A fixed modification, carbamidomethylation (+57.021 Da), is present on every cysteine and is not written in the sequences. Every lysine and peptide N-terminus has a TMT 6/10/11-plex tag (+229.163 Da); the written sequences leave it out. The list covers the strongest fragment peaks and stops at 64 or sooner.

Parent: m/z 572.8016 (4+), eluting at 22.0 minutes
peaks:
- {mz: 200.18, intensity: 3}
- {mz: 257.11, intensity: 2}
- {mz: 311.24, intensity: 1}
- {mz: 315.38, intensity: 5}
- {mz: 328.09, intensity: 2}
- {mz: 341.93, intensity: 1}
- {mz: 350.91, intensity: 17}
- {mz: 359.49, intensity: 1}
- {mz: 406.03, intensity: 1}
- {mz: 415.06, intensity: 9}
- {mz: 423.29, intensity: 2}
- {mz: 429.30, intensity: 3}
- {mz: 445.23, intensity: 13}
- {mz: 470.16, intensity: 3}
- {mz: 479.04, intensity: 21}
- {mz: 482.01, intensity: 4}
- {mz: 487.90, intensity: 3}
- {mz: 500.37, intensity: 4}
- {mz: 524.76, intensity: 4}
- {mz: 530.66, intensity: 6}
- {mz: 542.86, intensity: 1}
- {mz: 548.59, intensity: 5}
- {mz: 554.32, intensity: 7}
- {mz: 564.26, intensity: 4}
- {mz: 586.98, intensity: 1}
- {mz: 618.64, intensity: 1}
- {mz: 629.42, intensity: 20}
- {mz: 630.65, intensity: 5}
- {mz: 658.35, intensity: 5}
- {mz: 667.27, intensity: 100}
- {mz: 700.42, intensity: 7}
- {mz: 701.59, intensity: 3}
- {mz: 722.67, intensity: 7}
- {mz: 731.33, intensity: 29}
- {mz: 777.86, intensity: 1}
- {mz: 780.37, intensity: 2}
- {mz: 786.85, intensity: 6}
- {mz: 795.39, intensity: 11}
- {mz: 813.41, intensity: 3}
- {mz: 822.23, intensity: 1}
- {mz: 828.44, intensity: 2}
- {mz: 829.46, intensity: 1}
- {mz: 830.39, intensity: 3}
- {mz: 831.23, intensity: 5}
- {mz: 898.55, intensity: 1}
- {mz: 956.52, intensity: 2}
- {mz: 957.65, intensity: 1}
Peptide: AQAEAQQPTFDALRDELR [90%]
Mods: only the fixed ones
Precursor mass error: +0.6 ppm
Matched intensity: 72%
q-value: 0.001
Protein: Plectin (PLEC, Q15149)
Taxon: Homo sapiens
Neutral mass: 2287.177 Da
Ions assigned: 350.91 (b5²⁺) | 415.06 (b6²⁺) | 429.30 (b2) | 445.23 (y11³⁺) | 479.04 (b7²⁺) | 500.37 (b3) | 629.42 (b4) | 667.27 (y11²⁺) | 700.42 (b5) | 701.59 (b5+i) | 731.33 (y12²⁺) | 795.39 (y13²⁺) | 828.44 (b6) | 829.46 (b6+i) | 830.39 (y14²⁺) | 956.52 (b7) | 957.65 (b7+i)

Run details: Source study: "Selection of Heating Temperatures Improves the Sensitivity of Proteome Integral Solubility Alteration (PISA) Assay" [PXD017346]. Material from Homo sapiens was analysed. Conditions of this sample: material: cell line lysate. Peptides were produced with trypsin as the protease. The instrument in this experiment was Orbitrap Fusion; ions were fragmented by CID. Fragments were measured at unit resolution, so match them within 0.5 m/z.